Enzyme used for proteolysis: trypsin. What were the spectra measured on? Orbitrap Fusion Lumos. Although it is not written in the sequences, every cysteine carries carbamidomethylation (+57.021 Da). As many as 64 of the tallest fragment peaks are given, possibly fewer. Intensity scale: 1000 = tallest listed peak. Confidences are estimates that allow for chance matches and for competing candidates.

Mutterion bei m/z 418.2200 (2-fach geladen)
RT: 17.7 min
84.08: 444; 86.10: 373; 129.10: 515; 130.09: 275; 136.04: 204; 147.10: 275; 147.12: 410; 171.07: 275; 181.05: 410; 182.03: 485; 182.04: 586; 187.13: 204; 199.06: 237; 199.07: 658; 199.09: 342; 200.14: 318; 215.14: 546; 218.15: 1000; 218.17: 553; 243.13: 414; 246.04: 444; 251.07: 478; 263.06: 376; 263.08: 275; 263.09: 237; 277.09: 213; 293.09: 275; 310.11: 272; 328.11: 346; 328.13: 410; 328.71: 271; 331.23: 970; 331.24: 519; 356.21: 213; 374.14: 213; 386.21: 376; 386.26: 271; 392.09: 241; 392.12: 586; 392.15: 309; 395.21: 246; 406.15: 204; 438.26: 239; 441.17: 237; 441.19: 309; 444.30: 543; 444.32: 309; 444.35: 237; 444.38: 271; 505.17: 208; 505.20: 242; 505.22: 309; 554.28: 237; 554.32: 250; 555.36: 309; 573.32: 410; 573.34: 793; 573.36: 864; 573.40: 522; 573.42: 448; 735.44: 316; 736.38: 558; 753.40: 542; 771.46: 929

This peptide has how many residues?
Length: 7 residues.

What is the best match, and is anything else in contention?
DM[+15.9949]EIIAK
Confidence in the match: secure, 99%

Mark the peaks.
ion	m/z
y1	147.12
y2	218.15
y3	331.23
y4	444.32
y5	573.36
b2	263.06
b3	392.12
b4	505.20
y1-H2O	129.10
y2-H2O	200.14
y5-H2O	555.36
b2-CH4SO	199.07
b3-CH4SO	328.11
b5-CH4SO	554.28
imm(K-NH3)	84.08

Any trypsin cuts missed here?
No.

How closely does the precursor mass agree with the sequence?
The theoretical m/z is 418.2151, which gives an error of +11.6 ppm.